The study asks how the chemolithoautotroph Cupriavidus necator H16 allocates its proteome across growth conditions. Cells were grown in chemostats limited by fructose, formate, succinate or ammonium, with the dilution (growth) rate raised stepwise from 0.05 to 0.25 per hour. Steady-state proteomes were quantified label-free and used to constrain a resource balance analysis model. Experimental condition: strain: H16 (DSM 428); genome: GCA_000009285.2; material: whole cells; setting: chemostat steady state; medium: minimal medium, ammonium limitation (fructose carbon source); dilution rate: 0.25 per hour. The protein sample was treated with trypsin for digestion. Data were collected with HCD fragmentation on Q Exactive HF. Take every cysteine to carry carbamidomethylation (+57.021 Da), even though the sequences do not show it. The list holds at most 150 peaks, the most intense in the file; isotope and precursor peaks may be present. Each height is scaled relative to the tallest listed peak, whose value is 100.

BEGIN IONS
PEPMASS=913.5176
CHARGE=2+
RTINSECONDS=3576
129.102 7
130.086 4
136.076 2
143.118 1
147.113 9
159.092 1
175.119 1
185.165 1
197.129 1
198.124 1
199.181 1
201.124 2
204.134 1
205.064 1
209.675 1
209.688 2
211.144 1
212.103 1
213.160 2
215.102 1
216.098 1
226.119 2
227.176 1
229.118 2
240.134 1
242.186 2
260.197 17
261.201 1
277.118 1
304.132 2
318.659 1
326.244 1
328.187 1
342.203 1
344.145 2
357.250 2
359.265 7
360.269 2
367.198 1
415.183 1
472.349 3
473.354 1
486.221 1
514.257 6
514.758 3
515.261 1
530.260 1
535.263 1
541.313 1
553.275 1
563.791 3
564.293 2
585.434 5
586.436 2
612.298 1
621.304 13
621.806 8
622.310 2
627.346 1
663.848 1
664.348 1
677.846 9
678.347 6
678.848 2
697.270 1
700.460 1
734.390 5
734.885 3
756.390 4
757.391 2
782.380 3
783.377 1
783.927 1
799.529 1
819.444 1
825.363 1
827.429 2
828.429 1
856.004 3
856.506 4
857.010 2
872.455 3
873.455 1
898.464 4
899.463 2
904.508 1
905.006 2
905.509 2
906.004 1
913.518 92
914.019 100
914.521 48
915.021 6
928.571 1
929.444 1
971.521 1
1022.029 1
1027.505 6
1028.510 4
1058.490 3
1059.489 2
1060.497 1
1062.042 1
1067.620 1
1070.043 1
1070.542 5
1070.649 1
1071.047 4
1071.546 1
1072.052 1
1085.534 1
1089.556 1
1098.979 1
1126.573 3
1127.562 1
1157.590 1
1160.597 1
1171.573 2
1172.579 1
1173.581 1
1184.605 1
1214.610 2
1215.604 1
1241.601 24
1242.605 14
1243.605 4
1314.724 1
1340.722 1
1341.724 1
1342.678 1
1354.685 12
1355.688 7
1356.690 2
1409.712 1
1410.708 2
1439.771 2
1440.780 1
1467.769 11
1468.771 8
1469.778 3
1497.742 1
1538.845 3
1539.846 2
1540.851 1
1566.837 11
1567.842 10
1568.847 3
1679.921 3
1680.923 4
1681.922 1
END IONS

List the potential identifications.
DIERLEAAEVDLLVLK 99%

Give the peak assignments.
y1 147.113; y2 260.197; y3 359.265; y4 472.349; y5 585.434; y6 700.460; y7 799.529; y8 928.571; y10 1070.649; y15++ 856.004; b2 229.118; b4 514.257; b5 627.346; b6 756.390; b7 827.429; b8 898.464; b9 1027.505; b10 1126.573; b10++ 563.791; b11 1241.601; b11++ 621.304; b12 1354.685; b12++ 677.846; b13 1467.769; b13++ 734.390; b14 1566.837; b14++ 783.927; b15 1679.921; y1-H2O 129.102; y1-NH3 130.086; y2-H2O 242.186; b11-H2O++ 612.298; a2 201.124; a13 1439.771; a14 1538.845; precursor-H2O++ 904.508; precursor-NH3++ 905.006; precursor++ 913.518; int(LV-CO) 185.165; int(LL-CO) 199.181; int(LV) 213.160; int(VD) 215.102; int(LL) 227.176; int(LLV) 326.244; int(VDL) 328.187; int(DLL) 342.203; int(EVD) 344.145; int(AEVD) 415.183; y2 iso1 261.201; y3 iso1 360.269; y4 iso1 473.354; b4 iso1 515.261; b10++ iso1 564.293; y5 iso1 586.436; b11++ iso1 621.806; b11++ iso2 622.310; b12++ iso1 678.347; b12++ iso2 678.848; b13++ iso1 734.885; b6 iso1 757.391; b7 iso1 828.429; y15++ iso1 856.506; y15++ iso2 857.010; b8 iso1 899.463; precursor-NH3++ iso1 905.509; precursor-NH3++ iso2 906.004; precursor++ iso1 914.019; precursor++ iso2 914.521; precursor++ iso3 915.021; b9 iso1 1028.510; b11 iso1 1242.605; b11 iso2 1243.605; b12 iso1 1355.688; b12 iso2 1356.690; a13 iso1 1440.780; b13 iso1 1468.771; b13 iso2 1469.778; a14 iso1 1539.846; a14 iso2 1540.851; b14 iso1 1567.842; b14 iso2 1568.847; b15 iso1 1680.923; b15 iso2 1681.922